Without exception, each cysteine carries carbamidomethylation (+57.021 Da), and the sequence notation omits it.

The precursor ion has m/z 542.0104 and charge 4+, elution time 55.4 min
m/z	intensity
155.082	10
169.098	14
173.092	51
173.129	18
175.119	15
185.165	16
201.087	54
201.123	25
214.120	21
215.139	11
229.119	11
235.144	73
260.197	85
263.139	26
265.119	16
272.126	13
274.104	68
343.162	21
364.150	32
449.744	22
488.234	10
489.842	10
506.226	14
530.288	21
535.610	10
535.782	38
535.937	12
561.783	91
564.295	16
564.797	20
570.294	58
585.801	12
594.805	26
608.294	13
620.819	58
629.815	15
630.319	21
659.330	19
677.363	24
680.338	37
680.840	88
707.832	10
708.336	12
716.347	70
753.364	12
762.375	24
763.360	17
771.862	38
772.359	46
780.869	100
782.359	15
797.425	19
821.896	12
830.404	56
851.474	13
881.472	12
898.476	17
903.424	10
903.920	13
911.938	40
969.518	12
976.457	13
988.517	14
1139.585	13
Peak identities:
| m/z | ion |
|---|---|
| 780.869 | y13(2+) |
| 260.197 | y2 |
| 716.347 | y12(2+) |
| 830.404 | y14(2+) |
| 772.359 | y13-NH3(2+) |
| 911.938 | y15(2+) |
| 771.862 | y13-H2O(2+) |
| 364.150 | internal-AEY |
| 594.805 | y10(2+) |
| 343.162 | b4 |
| 530.288 | y9(2+) |
| 214.120 | b3 |
| 659.330 | y11(2+) |
| 506.226 | b5 |
| 988.517 | y8 |
| 608.294 | y15(3+) |
| 272.126 | internal-AAE |
| 851.474 | y7 |
| 903.920 | y15-NH3(2+)+i |
| 976.457 | y16(2+) |
| 585.801 | y10-H2O(2+) |
| 821.896 | y14-NH3(2+) |
| 708.336 | y12-NH3(2+)+i |
| 903.424 | y15-NH3(2+) |
| 707.832 | y12-NH3(2+) |
Likeliest peptide: AAAEYVENEEAHSNKFDLK
Confidence: high, 99%
Mods: none | Elemental formula: C94H141N25O34 | Mass error: +2.4 ppm | Backbone bonds with an ion: 11 of 18 | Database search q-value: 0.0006 | Protein match: Coatomer subunit gamma (WBGene00098418, A0A8R1Y8L6) | Protein positions: 574-592 | Taxon: Pristionchus pacificus | Measured neutral mass: 2164.012 Da | Stretches of unproven order: S13-D17, L18-K19

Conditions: Organisms in this study: Caenorhabditis briggsae and Pristionchus pacificus. Conditions of this sample: material: whole animals (gravid adults); genotype: wild type; treatment: IgG control (rabbit IgG); time: adult; extract: immunoprecipitation. Peptides were generated by digestion with trypsin. Instrument = Q Exactive Plus; fragmentation = HCD.